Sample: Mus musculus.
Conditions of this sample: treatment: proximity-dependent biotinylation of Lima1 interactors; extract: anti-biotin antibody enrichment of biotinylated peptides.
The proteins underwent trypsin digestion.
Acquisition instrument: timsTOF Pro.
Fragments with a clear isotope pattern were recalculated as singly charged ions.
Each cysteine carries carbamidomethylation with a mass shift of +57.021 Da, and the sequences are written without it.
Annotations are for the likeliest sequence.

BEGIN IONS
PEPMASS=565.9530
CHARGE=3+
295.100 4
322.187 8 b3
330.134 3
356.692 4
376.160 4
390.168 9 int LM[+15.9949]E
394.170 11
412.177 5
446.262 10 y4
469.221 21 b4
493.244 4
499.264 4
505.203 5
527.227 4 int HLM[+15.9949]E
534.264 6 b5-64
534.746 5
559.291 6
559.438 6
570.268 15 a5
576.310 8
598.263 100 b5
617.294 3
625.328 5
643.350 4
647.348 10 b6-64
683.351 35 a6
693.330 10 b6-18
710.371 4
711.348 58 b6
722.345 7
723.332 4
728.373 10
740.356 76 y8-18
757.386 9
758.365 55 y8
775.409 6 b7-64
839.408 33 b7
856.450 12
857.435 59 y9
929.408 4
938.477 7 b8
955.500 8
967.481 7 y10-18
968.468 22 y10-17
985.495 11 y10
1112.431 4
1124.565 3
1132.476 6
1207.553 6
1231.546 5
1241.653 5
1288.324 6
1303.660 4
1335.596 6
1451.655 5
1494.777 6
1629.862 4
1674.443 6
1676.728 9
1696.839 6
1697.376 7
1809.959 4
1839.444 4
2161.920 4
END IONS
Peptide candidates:
1. AHLM[+15.9949]EIQVN[-17.0265]GGTVAEK | low